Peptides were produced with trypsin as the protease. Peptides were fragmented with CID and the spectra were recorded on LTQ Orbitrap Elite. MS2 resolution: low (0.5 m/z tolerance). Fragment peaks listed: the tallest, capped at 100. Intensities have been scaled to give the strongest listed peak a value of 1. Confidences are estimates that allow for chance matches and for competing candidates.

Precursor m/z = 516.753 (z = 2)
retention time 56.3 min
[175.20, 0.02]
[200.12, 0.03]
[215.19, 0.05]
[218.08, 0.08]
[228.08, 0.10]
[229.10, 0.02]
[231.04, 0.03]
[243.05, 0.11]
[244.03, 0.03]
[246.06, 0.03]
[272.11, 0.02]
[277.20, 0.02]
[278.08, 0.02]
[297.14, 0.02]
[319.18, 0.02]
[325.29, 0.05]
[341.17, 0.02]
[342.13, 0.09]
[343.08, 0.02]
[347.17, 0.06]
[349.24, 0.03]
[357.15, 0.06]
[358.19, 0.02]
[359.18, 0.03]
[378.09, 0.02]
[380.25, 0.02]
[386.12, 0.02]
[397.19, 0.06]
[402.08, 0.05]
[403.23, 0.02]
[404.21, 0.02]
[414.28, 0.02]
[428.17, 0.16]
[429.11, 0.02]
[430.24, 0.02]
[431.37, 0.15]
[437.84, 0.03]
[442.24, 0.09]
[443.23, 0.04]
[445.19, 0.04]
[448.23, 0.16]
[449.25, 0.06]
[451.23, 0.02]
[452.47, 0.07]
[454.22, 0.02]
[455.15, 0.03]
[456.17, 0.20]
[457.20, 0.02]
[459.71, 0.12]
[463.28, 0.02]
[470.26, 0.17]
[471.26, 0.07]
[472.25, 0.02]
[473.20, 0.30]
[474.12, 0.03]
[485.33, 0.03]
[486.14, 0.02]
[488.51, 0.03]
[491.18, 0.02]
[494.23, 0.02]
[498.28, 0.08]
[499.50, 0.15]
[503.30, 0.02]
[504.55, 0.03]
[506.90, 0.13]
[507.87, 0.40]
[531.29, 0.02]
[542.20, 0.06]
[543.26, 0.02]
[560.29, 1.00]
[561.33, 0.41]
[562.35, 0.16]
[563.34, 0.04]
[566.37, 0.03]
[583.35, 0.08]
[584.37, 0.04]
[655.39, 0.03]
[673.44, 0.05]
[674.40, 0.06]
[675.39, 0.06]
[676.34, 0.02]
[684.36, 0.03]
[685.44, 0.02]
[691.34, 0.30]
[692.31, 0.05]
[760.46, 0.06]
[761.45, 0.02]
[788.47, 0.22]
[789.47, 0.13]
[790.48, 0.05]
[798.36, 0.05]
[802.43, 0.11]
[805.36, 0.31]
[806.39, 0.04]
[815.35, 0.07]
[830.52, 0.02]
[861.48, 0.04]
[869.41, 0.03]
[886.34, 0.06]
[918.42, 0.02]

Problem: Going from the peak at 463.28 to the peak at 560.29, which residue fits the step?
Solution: The interval measures 97.01 and matches proline (P), residue mass 97.05.

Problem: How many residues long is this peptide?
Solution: Number of residues: 10.

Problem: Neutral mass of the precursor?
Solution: It comes to 1031.491 Da, via (m/z − 1.00728) × 2.

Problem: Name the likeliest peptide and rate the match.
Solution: GGLNMPNMAK - 0.99

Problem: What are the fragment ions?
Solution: y2 = 218.08 | b3 = 228.08 | b4 = 342.13 | y3 = 349.24 | b5-H2O = 455.15 | b5-NH3 = 456.17 | b5-NH3 isotope = 457.20 | y8++ = 459.71 | y4 = 463.28 | b5 = 473.20 | b5 isotope = 474.12 | precursor-H2O++ = 507.87 | y5 = 560.29 | y5 isotope = 561.33 | b7 = 684.36 | y6 = 691.34 | y6 isotope = 692.31 | b8-NH3 = 798.36 | y7 = 805.36 | y7 isotope = 806.39 | b8 = 815.35 | b9-NH3 = 869.41 | b9 = 886.34

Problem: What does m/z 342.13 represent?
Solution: Assignment for m/z 342.13: b4, i.e. the first 4 residues (GGLN), charge 1+.

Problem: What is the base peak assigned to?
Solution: m/z 560.29: y5, the last 5 residues (PNMAK), charge 1+.

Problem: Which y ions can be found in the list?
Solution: y2, y3, y4, y5, y6, y7 and y8.